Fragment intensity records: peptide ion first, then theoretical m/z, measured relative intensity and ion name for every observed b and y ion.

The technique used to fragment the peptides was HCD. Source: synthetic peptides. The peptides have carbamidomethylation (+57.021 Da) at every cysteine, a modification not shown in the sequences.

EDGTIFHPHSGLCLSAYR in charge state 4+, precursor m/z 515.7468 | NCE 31
175.119  11 <y_1>, 205.113  1 <y_3²⁺>, 245.077  2 <b_2>, 248.629  4 <y_4²⁺>, 302.098  1 <b_3>, 305.171  1 <y_5²⁺>, 338.182  19 <y_2>, 385.187  1 <y_6²⁺>, 403.146  1 <b_4>, 409.219  38 <y_3>
496.251  100 <y_4>, 515.586  1 <y_13³⁺>, 516.230  2 <b_5>, 553.280  1 <y_14³⁺>, 582.285  2 <y_10²⁺>, 589.765  3 <b_11²⁺>, 605.970  1 <y_16³⁺>, 609.336  24 <y_5>, 630.811  5 <y_11²⁺>, 644.312  1 <y_17³⁺>
646.307  15 <b_12²⁺>, 663.298  3 <b_6>, 699.341  1 <y_12²⁺>, 726.322  4 <b_13²⁺>, 769.366  6 <y_6>, 772.875  2 <y_13²⁺>, 800.357  2 <b_7>, 829.417  1 <y_14²⁺>, 939.472  1 <y_8>, 1026.504  1 <y_9>
1034.469  1 <b_9>, 1163.563  1 <y_10>, 1260.615  1 <y_11>, 1291.607  1 <b_12>

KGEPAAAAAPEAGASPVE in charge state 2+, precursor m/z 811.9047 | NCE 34
148.060  7 <y_1>, 186.124  3 <b_2>, 247.129  25 <y_2>, 315.166  11 <b_3>, 344.182  100 <y_3>, 384.206  3 <b_9²⁺>, 412.219  6 <b_4>, 431.214  22 <y_4>, 432.732  3 <b_10²⁺>, 483.256  10 <b_5>
497.254  13 <b_11²⁺>, 532.772  6 <b_12²⁺>, 554.293  15 <b_6>, 559.272  1 <y_6>, 561.283  9 <b_13²⁺>, 596.801  2 <b_14²⁺>, 625.330  17 <b_7>, 630.309  3 <y_7>, 640.318  2 <b_15²⁺>, 688.844  1 <b_16²⁺>
696.367  25 <b_8>, 738.378  2 <b_17²⁺>, 767.405  69 <b_9>, 856.405  7 <y_9>, 864.457  1 <b_10>, 927.442  1 <y_10>, 993.500  12 <b_11>, 1064.537  7 <b_12>, 1121.559  5 <b_13>, 1192.596  8 <b_14>
1279.628  14 <b_15>

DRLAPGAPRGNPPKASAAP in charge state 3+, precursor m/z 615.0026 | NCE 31
116.071  29 <y_1>, 187.108  17 <y_2>, 272.135  2 <b_2>, 341.188  1 <b_7²⁺>, 456.257  3 <b_4>, 467.764  3 <b_9²⁺>, 496.275  3 <b_10²⁺>, 533.294  2 <y_11²⁺>, 544.309  4 <y_6>, 553.297  100 <b_11²⁺>
553.309  100 <b_5>, 601.823  14 <b_12²⁺>, 610.331  2 <b_6>, 650.349  3 <b_13²⁺>, 681.368  2 <b_7>, 694.376  2 <y_15²⁺>, 714.397  27 <b_14²⁺>, 729.894  1 <y_16²⁺>, 738.414  1 <y_8>, 749.916  30 <b_15²⁺>
786.436  4 <y_17²⁺>, 793.432  6 <b_16²⁺>, 828.950  20 <b_17²⁺>, 864.469  34 <b_18²⁺>, 864.487  34 <y_18²⁺>

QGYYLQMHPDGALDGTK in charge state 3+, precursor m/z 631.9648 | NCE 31
147.113  14 <y_1>, 186.087  10 <b_2>, 248.160  4 <y_2>, 305.182  30 <y_3>, 349.151  10 <b_3>, 420.209  6 <y_4>, 437.219  16 <y_9²⁺>, 505.749  16 <y_10²⁺>, 533.293  5 <y_5>, 571.269  10 <y_11²⁺>
604.330  1 <y_6>, 625.298  1 <b_5>, 635.298  23 <y_12²⁺>, 661.352  20 <y_7>, 691.840  46 <y_13²⁺>, 773.372  28 <y_14²⁺>, 776.378  9 <y_8>, 854.904  9 <y_15²⁺>, 873.431  100 <y_9>, 883.414  8 <y_16²⁺>
1010.490  12 <y_10>, 1141.531  7 <y_11>

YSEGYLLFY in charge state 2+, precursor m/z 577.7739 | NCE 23
182.081  100 <y_1>, 329.150  80 <y_2>, 442.234  6 <y_3>, 555.318  7 <y_4>, 600.230  8 <b_5>, 713.314  15 <b_6>, 826.398  36 <b_7>, 973.467  27 <b_8>

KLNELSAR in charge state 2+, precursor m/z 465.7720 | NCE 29
175.119  19 <y_1>, 242.186  8 <b_2>, 246.156  1 <y_2>, 333.188  11 <y_3>, 356.229  2 <b_3>, 446.272  20 <y_4>, 485.272  1 <b_4>, 575.315  16 <y_5>, 598.356  2 <b_5>, 685.388  1 <b_6>
689.358  100 <y_6>, 802.442  78 <y_7>

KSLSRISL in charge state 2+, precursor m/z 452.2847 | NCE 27
132.102  2 <y_1>, 216.134  4 <b_2>, 219.134  4 <y_2>, 286.679  1 <b_5²⁺>, 329.218  2 <b_3>, 332.218  1 <y_3>, 343.221  2 <b_6²⁺>, 344.721  1 <y_6²⁺>, 386.737  6 <b_7²⁺>, 388.237  1 <y_7²⁺>
416.250  1 <b_4>, 488.319  2 <y_4>, 572.352  1 <b_5>, 575.351  14 <y_5>, 685.436  1 <b_6>, 688.435  32 <y_6>, 772.468  1 <b_7>, 775.467  100 <y_7>

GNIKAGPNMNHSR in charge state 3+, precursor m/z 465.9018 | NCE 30
172.072  59 <b_2>, 175.119  11 <y_1>, 200.109  12 <y_3²⁺>, 257.130  7 <y_4²⁺>, 262.151  27 <y_2>, 285.156  12 <b_3>, 319.685  1 <b_7²⁺>, 322.650  10 <y_5²⁺>, 379.672  4 <y_6²⁺>, 399.210  41 <y_3>
413.251  2 <b_4>, 428.198  42 <y_7²⁺>, 456.709  50 <y_8²⁺>, 484.288  11 <b_5>, 492.227  64 <y_9²⁺>, 513.253  66 <y_4>, 541.309  28 <b_6>, 556.275  100 <y_10²⁺>, 612.817  20 <y_11²⁺>, 644.293  29 <y_5>
752.405  21 <b_8>, 758.336  22 <y_6>, 855.389  10 <y_7>, 883.445  4 <b_9>, 912.410  23 <y_8>, 983.448  23 <y_9>, 997.488  3 <b_10>